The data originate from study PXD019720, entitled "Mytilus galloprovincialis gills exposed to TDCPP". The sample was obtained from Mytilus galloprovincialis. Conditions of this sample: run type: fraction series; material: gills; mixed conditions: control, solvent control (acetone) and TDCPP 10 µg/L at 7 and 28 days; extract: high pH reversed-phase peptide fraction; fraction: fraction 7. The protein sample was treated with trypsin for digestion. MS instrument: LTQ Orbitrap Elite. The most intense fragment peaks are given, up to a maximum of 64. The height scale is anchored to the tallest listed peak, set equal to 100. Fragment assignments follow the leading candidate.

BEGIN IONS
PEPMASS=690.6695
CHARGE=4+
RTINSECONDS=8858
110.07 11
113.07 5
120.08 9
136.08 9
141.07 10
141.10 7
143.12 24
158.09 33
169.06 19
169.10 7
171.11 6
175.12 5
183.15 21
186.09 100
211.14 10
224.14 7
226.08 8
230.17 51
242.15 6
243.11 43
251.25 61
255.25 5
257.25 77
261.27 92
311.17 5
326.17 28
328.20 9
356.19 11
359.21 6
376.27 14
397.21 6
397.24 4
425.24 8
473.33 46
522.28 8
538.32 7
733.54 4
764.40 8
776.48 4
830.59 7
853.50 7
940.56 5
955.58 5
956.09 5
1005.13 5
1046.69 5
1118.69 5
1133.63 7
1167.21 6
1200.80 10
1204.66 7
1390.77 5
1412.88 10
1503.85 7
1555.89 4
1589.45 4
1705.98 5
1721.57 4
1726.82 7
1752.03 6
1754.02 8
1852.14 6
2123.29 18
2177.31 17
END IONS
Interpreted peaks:
y1 +K(tmt)	376.27
y2 +P	473.33
y3 +K(tmt)	830.59
y7	1200.80
y9 +PD	1412.88
y15	2123.29
y16++ +L	1118.69
y17++ +P	1167.21
b2 +NA	186.09
b3 +G	243.11
b4 +I	356.19
y10-NH3++	776.48
b2-NH3	169.06
b3-NH3	226.08
a2	158.09
a4	328.20
internal-AGI	242.15
internal-PLD	326.17
internal-APLD	397.21
internal-PLDV	425.24
internal-PLDVL	538.32
tag ion	230.17
Hits: {"NAGIAPLDVLVQRPDGSLIK(tmt)PK(tmt)": "high, 99%"}
Modifications: a TMT 6/10/11-plex tag on K20 and a TMT 6/10/11-plex tag on K22
Formula: C119[13C]8H217N31[15N]2O34
Calculated mass: 2758.6475 Da
Backbone bonds with an ion: 11 of 21
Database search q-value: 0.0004
Organism: Mytilus galloprovincialis
Precursor neutral mass: 2758.649 Da
Residues the ladder does not order: N1-A2, D8-R13, P14-D15, G16-I19